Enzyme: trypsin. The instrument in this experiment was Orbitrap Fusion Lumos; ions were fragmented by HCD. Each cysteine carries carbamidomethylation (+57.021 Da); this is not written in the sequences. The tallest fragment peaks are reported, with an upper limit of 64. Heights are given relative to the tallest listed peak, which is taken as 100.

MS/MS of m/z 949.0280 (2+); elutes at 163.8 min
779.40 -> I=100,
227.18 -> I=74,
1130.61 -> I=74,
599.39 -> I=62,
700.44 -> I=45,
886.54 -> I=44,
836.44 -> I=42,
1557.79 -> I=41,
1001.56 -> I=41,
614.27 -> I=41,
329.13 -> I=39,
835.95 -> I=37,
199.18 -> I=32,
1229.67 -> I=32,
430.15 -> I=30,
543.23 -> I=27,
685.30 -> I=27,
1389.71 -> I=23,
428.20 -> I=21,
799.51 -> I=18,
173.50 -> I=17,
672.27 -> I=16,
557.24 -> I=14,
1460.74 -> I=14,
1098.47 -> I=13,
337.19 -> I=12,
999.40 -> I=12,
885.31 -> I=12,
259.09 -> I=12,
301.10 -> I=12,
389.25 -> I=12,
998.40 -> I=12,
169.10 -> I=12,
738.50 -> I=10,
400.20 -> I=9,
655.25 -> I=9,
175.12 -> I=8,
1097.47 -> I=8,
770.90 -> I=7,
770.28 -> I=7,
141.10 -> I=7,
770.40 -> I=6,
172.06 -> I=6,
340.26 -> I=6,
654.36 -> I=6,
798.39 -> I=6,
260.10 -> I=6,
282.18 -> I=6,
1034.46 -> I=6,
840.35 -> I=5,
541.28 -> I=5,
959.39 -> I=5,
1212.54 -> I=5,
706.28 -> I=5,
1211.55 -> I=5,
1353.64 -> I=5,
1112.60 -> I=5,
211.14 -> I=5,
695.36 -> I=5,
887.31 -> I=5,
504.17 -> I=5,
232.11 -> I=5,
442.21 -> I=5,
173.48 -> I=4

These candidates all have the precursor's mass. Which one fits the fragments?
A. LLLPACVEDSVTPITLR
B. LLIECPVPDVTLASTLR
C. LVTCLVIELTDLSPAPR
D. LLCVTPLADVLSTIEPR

A

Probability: 99%
Peak assignments: {"int(PA-CO)": 141.10, "int(PA)": 169.10, "y1": 175.12, "a2": 199.18, "int(LP)": 211.14, "b2": 227.18, "int(LPA)": 282.18, "int(PAC)": 329.13, "b3": 340.26, "y3": 389.25, "int(PACV)": 428.20, "int(LPAC)": 442.21, "int(CVED)": 504.17, "int(PACVE)": 557.24, "y5": 599.39, "int(PACVED)": 672.27, "y6": 700.44, "y14-H2O 2+": 770.40, "y14-NH3 2+": 770.90, "y14 2+": 779.40, "y7": 799.51, "y15 2+": 835.95, "y15 2+ M+1": 836.44, "y8": 886.54, "y9": 1001.56, "y10-H2O": 1112.60, "y10": 1130.61, "y11": 1229.67, "y12": 1389.71, "y13": 1460.74, "y14": 1557.79}